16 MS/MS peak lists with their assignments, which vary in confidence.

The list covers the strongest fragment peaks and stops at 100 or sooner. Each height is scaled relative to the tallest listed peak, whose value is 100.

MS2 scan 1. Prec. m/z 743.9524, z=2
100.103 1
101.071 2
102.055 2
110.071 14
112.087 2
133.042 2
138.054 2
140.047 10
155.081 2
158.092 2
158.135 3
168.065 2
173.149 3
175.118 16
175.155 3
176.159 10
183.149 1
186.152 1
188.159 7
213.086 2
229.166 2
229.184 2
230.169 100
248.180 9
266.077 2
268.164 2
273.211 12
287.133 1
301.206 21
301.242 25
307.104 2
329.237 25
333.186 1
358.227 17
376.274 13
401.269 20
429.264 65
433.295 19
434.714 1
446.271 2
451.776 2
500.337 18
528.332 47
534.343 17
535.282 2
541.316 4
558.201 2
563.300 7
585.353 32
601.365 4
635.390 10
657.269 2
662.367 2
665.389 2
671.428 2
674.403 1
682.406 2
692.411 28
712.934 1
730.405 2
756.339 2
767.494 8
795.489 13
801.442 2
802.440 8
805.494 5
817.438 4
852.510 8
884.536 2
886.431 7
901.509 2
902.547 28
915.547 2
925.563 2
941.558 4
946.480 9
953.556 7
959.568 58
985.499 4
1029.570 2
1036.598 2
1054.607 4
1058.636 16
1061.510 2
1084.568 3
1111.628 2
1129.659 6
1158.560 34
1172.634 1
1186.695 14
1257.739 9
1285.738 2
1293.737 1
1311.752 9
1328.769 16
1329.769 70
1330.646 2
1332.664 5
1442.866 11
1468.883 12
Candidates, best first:
1) (+229.16)-AGAVGLALNDK(+229.16) 0.65
Peaks accounted for:
- cleaved tag, 230.169
- b3, 429.264
- y7, 959.568
- b4, 528.332
- b5, 585.353
- y6, 902.547
- b1, 301.206
- a3, 401.269
- a4, 500.337
- b2, 358.227
- y8, 1058.636
- y10, 1186.695
- y1, 376.274
- a1, 273.211
- y7-H2O, 941.558
- b10, 1111.628
- y6-H2O, 884.536
- y6 2+, 451.776

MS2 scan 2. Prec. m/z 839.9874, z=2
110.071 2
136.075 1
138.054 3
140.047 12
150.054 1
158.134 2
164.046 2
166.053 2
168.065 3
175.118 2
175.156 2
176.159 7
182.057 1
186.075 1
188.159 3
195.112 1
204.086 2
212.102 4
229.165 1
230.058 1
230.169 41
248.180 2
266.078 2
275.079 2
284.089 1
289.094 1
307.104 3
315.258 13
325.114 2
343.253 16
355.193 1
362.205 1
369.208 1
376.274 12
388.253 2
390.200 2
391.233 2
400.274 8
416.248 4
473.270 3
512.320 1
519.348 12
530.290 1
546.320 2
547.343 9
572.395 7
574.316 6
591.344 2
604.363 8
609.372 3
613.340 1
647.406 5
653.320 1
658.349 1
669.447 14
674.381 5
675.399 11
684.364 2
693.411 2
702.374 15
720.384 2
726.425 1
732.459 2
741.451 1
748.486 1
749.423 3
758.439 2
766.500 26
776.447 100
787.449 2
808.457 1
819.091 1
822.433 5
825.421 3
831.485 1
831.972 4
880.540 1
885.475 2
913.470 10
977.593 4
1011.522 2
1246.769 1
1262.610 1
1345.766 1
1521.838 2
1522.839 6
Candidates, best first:
1) (+229.16)-WGTQPNPPPVK(+229.16) 0.99
PTMs: a TMT 6/10/11-plex tag on the N-terminus and a TMT 6/10/11-plex tag on K11
Share of listed intensity explained: 34%
Bond coverage: 9 of 10
Organism: Nematostella vectensis
Order not shown by the fragments: P9-V10
Peaks accounted for:
- cleaved tag, 230.169
- y5, 766.500
- b4, 702.374
- y4, 669.447
- y1, 376.274
- b6, 913.470
- y3, 572.395
- b3, 574.316
- a4, 674.381
- b1, 416.248
- y7, 977.593
- b2, 473.270
- a1, 388.253
- a6, 885.475
- b4-H2O, 684.364
- int(PPPV), 391.233
- a3, 546.320
- y6, 880.540

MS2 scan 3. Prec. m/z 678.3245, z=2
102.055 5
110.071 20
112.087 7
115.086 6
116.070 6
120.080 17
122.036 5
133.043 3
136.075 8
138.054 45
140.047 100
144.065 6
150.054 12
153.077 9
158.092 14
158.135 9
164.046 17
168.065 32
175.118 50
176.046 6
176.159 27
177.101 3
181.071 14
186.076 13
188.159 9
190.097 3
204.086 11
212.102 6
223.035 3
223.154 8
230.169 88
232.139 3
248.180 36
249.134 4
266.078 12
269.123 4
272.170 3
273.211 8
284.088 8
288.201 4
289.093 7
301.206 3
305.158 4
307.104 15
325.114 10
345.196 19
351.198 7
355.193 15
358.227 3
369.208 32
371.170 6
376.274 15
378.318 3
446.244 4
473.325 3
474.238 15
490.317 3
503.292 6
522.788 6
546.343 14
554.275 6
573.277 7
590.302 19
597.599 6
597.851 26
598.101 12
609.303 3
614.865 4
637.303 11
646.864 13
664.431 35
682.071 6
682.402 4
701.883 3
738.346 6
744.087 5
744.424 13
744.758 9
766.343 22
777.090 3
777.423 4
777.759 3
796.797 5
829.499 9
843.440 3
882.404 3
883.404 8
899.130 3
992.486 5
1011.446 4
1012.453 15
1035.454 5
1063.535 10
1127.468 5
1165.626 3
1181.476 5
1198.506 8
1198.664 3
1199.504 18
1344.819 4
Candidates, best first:
1) (+229.16)-DEYEPNGFR 0.55
Peaks accounted for:
- cleaved tag, 230.169
- y1, 175.118
- b4, 766.343
- b1, 345.196
- y5, 590.302
- immonium F, 120.080
- b2, 474.238
- y1-NH3, 158.092
- b3, 637.303
- immonium Y, 136.075
- y5-NH3, 573.277
- immonium R-NH3, 112.087
- a4, 738.346
- immonium E, 102.055
- y8, 1011.446
- y2-NH3, 305.158
- a2, 446.244
- y7, 882.404
- a3, 609.303

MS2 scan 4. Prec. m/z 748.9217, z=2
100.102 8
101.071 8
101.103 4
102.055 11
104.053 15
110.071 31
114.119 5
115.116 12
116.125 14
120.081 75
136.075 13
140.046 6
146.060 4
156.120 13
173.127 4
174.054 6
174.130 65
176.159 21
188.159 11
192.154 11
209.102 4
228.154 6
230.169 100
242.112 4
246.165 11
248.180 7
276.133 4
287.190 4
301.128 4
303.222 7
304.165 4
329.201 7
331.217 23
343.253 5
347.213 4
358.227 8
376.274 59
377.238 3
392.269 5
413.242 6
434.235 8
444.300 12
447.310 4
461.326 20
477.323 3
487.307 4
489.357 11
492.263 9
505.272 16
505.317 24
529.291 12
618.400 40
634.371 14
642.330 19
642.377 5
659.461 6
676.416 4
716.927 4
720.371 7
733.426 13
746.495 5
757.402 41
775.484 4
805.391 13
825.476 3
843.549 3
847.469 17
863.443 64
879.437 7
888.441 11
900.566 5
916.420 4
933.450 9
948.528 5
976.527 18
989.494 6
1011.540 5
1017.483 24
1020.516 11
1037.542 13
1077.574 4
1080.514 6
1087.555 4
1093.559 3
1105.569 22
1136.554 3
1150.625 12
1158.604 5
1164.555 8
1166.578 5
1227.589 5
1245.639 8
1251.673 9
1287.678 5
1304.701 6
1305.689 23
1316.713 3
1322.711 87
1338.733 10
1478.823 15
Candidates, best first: no confident match

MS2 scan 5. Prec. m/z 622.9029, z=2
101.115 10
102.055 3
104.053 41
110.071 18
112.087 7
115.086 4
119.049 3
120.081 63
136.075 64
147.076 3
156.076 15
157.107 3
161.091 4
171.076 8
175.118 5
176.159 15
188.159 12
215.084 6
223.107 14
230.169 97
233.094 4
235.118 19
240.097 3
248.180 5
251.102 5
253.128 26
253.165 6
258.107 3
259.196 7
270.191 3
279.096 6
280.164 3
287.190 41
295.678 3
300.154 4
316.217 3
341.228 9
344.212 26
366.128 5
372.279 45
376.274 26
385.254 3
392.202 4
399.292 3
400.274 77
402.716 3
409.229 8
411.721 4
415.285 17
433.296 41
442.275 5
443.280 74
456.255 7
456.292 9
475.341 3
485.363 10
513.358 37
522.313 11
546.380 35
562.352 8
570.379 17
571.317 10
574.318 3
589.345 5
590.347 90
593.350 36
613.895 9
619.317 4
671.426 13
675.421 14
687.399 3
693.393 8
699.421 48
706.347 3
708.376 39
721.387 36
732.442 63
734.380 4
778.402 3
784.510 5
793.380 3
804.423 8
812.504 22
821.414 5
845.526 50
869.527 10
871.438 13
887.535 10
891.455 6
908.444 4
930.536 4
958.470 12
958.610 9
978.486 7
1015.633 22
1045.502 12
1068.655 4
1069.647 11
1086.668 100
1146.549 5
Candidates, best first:
1) (+229.16)-GLIQEVK(+229.16) 0.30
Peaks accounted for:
- cleaved tag, 230.169
- b2, 400.274
- y4, 732.442
- y5, 845.526
- a2, 372.279
- b1, 287.190
- b3, 513.358
- y1, 376.274
- a3, 485.363
- b6, 869.527
- y6, 958.610
- precursor-H2O 2+, 613.895
- a1, 259.196
- immonium E, 102.055
- y2, 475.341

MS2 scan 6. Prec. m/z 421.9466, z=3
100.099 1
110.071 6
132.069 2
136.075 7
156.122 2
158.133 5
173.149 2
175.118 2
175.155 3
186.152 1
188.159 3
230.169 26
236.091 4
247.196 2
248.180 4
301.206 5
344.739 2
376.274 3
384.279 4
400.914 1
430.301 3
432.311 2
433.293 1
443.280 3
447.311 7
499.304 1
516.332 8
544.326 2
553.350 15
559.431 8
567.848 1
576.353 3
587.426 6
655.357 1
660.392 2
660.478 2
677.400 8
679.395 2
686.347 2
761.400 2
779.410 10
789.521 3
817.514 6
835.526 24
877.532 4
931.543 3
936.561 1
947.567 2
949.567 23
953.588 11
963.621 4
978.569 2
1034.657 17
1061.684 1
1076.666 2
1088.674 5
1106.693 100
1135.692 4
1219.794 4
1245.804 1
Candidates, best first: unidentified

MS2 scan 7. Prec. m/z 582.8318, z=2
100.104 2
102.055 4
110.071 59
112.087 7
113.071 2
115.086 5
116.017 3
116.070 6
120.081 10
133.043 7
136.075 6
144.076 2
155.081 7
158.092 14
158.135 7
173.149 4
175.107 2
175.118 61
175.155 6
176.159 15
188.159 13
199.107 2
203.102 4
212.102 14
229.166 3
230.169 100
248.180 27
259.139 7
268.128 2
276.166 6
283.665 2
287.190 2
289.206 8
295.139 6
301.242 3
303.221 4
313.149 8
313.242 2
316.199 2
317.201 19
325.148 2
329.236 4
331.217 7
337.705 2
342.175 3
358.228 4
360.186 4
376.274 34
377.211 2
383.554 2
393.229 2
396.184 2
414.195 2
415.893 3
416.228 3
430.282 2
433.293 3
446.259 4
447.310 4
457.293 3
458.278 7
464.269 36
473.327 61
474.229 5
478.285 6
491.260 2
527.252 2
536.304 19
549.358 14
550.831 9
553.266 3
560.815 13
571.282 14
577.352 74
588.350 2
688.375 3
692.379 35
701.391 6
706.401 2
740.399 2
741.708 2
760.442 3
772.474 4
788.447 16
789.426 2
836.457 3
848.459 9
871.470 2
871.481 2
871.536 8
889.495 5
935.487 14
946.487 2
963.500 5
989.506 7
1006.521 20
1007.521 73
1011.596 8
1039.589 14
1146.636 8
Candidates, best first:
1) (+229.16)-SFLPNTTR 0.95
PTMs: a TMT 6/10/11-plex tag on the N-terminus
Share of listed intensity explained: 41%
Bond coverage: 7 of 7
Organism: Nematostella vectensis
Order not shown by the fragments: none
Peaks accounted for:
- cleaved tag, 230.169
- b3, 577.352
- y1, 175.118
- b2, 464.269
- b1, 317.201
- b5, 788.447
- y1-NH3, 158.092
- y5-NH3, 571.282
- a3, 549.358
- immonium F, 120.081
- y7, 848.459
- a1, 289.206
- int(PNT), 313.149
- y2-NH3, 259.139
- immonium R-NH3, 112.087
- y6, 701.391
- y2, 276.166
- int(PNT-H2O), 295.139
- b6, 889.495
- y4-NH3, 474.229
- y3-NH3, 360.186
- b2-H2O, 446.259
- y3, 377.211
- b6-H2O, 871.481
- y4, 491.260
- int(PNTT), 414.195

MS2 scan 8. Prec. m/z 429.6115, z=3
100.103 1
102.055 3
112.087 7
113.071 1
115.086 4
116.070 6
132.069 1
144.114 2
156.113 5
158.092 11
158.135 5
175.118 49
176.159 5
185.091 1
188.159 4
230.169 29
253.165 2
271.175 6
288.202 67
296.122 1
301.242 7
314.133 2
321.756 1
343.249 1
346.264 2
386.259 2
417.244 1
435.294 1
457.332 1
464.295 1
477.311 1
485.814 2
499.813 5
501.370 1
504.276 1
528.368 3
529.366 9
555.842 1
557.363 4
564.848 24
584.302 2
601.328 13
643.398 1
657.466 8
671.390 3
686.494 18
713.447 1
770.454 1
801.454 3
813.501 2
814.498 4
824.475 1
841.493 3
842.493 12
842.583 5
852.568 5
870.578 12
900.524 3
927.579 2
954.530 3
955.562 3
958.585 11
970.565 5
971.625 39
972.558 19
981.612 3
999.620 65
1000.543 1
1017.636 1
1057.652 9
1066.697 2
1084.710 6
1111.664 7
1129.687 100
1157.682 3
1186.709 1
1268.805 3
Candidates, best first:
1) (+229.16)-K(+229.16)VPSELR 0.90
PTMs: a TMT 6/10/11-plex tag on the N-terminus and a TMT 6/10/11-plex tag on K1
Share of listed intensity explained: 51%
Bond coverage: 5 of 6
Organism: Nematostella vectensis
Order not shown by the fragments: K1-V2
Peaks accounted for:
- y2, 288.202
- b5, 999.620
- y1, 175.118
- a5, 971.625
- cleaved tag, 230.169
- b2, 686.494
- y5, 601.328
- b4, 870.578
- y1-NH3, 158.092
- immonium R-NH3, 112.087
- y2-NH3, 271.175
- b4-H2O, 852.568
- a4, 842.583
- immonium E, 102.055
- b5-H2O, 981.612
- int(PSE), 314.133
- y5-NH3, 584.302
- y4, 504.276
- int(PSE-H2O), 296.122
- y3, 417.244

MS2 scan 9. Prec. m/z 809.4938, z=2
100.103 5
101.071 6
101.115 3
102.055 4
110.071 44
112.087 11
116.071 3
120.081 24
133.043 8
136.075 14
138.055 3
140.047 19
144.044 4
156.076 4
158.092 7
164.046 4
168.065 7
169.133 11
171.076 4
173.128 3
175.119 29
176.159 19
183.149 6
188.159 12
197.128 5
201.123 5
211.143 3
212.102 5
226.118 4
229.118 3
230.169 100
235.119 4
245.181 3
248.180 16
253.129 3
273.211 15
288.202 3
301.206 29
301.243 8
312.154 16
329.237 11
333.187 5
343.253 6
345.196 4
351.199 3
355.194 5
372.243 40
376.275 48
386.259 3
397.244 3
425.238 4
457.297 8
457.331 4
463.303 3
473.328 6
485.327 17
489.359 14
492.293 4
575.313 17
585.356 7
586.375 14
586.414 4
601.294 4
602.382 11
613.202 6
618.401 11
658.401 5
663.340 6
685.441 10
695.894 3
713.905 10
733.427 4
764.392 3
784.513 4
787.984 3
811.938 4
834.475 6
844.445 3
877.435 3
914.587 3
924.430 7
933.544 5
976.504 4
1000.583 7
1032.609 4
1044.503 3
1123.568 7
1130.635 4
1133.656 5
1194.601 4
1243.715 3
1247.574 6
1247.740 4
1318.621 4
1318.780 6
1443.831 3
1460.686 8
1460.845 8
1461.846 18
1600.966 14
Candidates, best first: no confident match

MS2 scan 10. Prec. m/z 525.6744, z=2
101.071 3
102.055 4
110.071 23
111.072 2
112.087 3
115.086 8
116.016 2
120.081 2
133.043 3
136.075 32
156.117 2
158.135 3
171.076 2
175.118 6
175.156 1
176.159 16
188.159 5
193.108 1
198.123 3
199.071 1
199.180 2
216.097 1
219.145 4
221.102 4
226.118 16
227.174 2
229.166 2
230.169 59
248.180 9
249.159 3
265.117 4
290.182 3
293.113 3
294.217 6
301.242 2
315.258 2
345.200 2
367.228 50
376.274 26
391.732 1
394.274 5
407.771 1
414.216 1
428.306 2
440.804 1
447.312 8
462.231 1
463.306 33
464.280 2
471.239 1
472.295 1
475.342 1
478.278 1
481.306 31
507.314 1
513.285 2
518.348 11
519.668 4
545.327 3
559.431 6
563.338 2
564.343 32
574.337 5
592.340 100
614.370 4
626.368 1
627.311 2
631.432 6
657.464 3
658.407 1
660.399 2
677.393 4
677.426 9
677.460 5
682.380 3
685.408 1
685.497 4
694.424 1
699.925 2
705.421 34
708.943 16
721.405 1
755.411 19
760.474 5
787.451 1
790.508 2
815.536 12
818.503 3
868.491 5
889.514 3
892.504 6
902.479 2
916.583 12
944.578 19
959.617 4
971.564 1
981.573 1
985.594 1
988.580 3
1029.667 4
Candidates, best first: none found

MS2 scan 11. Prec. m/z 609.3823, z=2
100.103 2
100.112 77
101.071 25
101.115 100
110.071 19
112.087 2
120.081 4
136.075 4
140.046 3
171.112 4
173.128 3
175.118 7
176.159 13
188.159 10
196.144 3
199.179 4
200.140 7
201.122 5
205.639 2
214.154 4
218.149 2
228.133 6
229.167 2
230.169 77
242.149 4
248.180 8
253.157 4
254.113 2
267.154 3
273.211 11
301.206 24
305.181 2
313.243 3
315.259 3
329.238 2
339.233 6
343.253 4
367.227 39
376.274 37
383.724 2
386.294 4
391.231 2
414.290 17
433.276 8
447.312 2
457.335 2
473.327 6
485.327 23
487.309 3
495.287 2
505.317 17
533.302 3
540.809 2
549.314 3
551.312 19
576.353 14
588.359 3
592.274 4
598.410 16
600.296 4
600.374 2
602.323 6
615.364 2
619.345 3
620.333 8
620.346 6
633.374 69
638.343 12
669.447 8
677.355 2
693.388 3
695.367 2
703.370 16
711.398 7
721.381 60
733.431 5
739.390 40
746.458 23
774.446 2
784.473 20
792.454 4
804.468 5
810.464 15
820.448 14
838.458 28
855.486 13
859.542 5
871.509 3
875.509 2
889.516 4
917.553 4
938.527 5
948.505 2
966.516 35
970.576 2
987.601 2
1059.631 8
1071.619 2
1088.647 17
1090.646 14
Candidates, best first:
1) (+229.16)-ALALDEK(+229.16) 0.85
PTMs: a TMT 6/10/11-plex tag on the N-terminus and a TMT 6/10/11-plex tag on K7
Share of listed intensity explained: 22%
Bond coverage: 6 of 6
Organism: Nematostella vectensis
Order not shown by the fragments: none
Peaks accounted for:
- cleaved tag, 230.169
- y1, 376.274
- b1, 301.206
- b3, 485.327
- b2, 414.290
- y2, 505.317
- b4, 598.410
- a1, 273.211
- y3, 620.346
- y5, 804.468
- y4, 733.431
- y6, 917.553
- a2, 386.294
- y2-H2O, 487.309
- precursor-H2O 2+, 600.374
- a3, 457.335

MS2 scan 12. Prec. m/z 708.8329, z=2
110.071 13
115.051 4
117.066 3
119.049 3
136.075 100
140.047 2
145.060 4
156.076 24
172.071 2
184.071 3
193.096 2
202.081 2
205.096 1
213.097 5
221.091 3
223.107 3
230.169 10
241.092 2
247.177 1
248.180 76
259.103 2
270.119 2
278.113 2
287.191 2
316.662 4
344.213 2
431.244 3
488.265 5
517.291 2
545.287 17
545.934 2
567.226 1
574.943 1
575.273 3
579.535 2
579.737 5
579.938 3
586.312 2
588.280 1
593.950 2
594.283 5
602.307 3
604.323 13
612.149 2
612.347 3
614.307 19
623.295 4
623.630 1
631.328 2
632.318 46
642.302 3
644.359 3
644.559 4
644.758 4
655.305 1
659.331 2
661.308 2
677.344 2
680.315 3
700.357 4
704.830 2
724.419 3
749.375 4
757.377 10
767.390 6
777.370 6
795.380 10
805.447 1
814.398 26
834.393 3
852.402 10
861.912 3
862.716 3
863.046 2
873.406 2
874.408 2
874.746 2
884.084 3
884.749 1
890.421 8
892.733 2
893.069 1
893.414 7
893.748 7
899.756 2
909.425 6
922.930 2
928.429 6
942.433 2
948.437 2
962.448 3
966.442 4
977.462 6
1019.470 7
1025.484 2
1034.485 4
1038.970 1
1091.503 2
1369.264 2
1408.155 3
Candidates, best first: unknown

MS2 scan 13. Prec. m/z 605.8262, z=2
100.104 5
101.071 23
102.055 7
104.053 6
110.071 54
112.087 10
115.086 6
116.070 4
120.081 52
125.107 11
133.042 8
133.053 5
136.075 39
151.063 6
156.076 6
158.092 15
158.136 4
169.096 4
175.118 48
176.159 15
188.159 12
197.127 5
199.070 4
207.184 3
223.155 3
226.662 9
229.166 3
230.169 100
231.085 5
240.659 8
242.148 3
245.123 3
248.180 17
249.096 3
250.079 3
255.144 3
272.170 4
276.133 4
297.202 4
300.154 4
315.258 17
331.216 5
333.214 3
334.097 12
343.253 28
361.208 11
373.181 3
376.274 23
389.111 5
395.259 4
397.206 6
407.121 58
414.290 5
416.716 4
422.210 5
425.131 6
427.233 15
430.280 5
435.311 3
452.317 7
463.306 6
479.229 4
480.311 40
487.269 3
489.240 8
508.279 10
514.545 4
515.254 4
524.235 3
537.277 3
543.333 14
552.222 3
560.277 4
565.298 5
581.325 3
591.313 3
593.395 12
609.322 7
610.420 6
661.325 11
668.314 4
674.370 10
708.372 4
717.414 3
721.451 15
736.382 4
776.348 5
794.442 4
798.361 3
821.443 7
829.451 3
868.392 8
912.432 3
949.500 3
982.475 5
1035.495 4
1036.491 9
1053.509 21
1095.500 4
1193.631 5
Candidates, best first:
1) (+229.16)-IAEMFQSR 0.90
PTMs: a TMT 6/10/11-plex tag on the N-terminus
Share of listed intensity explained: 36%
Bond coverage: 7 of 7
Organism: Nematostella vectensis
Order not shown by the fragments: none
Peaks accounted for:
- cleaved tag, 230.169
- immonium F, 120.081
- y1, 175.118
- b1, 343.253
- immonium Q, 101.071
- a1, 315.258
- y1-NH3, 158.092
- b3, 543.333
- immonium R-NH3, 112.087
- b4, 674.370
- y7, 868.392
- b5, 821.443
- immonium E, 102.055
- immonium M, 104.053
- b2, 414.290
- y5, 668.314
- y2-NH3, 245.123
- y3-NH3, 373.181
- b6, 949.500
- y4, 537.277

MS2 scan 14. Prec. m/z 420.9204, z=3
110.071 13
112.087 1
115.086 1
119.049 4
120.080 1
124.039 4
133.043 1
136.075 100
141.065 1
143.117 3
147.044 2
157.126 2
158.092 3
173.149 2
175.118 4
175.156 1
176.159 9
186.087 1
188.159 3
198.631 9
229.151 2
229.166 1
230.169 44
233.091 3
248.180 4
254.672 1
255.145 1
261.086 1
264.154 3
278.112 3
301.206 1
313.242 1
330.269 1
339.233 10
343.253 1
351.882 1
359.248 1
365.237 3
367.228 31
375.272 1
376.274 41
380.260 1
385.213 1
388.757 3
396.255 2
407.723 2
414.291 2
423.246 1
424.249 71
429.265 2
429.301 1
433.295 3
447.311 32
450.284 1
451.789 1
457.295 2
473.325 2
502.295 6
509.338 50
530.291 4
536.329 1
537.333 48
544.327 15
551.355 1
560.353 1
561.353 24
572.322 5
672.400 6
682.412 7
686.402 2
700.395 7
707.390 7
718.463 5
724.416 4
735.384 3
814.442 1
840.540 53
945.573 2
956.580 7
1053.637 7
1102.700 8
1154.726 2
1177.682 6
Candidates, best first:
1) (+229.16)-HGLYNAK(+229.16) 0.95
PTMs: a TMT 6/10/11-plex tag on the N-terminus and a TMT 6/10/11-plex tag on K7
Share of listed intensity explained: 71%
Bond coverage: 6 of 6
Organism: Nematostella vectensis
Order not shown by the fragments: none
Peaks accounted for:
- immonium Y, 136.075
- b2, 424.249
- a3, 509.338
- b3, 537.333
- cleaved tag, 230.169
- y1, 376.274
- y2, 447.311
- b1, 367.228
- y3, 561.353
- y3-NH3, 544.327
- immonium H, 110.071
- a1, 339.233
- y4-NH3, 707.390
- b4, 700.395
- a4, 672.400
- y4, 724.416
- int(YN), 278.112
- int(NA-CO), 158.092
- b5 2+, 407.723
- a2, 396.255
- b5, 814.442
- y2-H2O, 429.301
- y1-NH3, 359.248
- int(NA), 186.087

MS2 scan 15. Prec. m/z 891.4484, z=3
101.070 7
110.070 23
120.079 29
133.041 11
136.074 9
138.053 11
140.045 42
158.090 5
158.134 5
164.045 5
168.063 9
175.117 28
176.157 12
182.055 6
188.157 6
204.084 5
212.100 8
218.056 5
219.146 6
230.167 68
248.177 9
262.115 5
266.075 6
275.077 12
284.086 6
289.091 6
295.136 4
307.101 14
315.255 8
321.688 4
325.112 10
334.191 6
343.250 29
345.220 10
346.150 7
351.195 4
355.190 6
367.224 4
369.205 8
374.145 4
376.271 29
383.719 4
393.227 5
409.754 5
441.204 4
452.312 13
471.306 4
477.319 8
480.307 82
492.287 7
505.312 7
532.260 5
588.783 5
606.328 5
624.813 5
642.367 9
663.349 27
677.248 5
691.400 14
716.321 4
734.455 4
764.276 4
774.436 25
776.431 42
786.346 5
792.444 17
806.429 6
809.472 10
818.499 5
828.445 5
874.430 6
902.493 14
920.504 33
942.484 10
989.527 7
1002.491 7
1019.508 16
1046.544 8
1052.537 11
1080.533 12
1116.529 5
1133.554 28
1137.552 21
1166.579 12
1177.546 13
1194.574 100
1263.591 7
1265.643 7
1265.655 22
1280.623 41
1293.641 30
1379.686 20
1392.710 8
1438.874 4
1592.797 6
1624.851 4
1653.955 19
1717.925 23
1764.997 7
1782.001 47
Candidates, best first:
1) (+229.16)-LHPNTQC(+57.02)GGVVFNQDLGNFGIR 0.99
PTMs: a TMT 6/10/11-plex tag on the N-terminus and carbamidomethylation on C7
Share of listed intensity explained: 65%
Bond coverage: 18 of 21
Organism: Nematostella vectensis
Order not shown by the fragments: P3-N4, Q14-D15, G20-I21
Peaks accounted for:
- b9, 1194.574
- b2, 480.307
- cleaved tag, 230.167
- y7, 776.431
- y11, 1280.623
- b6, 920.504
- b10, 1293.641
- b1, 343.250
- immonium F, 120.079
- y10, 1133.554
- y1, 175.117
- y6, 663.349
- b5-H2O, 774.436
- immonium H, 110.070
- b8, 1137.552
- y12, 1379.686
- b5, 792.444
- y9, 1019.508
- b4, 691.400
- b6-H2O, 902.493
- b9-NH3, 1177.546
- a2, 452.312
- b7, 1080.533
- int(C(+57.02)GG), 275.077
- a9, 1166.579
- a7, 1052.537
- immonium C(cam), 133.041
- y3, 345.220
- int(PN), 212.100
- a1, 315.255
- b11, 1392.710
- immonium Q, 101.070
- y11-NH3, 1263.591
- y9-NH3, 1002.491
- a10, 1265.643
- y4, 492.287
- y15, 1592.797
- y8-NH3, 874.430
- int(QC(+57.02)), 289.091
- y5, 606.328
- y1-NH3, 158.090
- int(C(+57.02)G), 218.056
- int(FN), 262.115
- b7-NH3 2+, 532.260
- b9-H2O 2+, 588.783
- y10-NH3, 1116.529
- int(PNTQ), 441.204
- int(C(+57.02)GGV), 374.145

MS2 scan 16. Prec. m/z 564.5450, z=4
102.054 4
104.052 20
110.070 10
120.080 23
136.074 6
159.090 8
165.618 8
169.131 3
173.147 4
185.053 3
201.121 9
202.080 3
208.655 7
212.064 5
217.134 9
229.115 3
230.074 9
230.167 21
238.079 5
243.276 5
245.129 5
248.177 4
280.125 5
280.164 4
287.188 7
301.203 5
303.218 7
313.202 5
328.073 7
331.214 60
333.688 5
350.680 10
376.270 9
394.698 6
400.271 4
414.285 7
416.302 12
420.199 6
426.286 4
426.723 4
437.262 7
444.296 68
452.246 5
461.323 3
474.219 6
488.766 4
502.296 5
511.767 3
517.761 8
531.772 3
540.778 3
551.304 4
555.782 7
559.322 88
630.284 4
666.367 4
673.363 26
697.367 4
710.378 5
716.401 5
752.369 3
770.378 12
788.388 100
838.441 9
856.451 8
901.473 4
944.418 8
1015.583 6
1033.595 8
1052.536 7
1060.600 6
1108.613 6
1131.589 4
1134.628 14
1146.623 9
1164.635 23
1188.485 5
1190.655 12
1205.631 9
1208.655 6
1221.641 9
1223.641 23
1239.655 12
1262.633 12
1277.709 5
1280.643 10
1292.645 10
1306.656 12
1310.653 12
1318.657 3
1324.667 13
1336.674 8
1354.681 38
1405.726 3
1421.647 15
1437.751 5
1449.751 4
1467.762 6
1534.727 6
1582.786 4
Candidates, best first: unassigned

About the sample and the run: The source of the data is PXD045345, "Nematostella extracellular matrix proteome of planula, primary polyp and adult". The analysed material came from Nematostella vectensis. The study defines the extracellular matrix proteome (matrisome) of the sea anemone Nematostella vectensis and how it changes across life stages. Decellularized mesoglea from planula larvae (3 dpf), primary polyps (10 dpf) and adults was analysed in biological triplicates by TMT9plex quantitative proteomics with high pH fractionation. For digestion, trypsin was used. Tandem mass spectra were obtained on Q Exactive.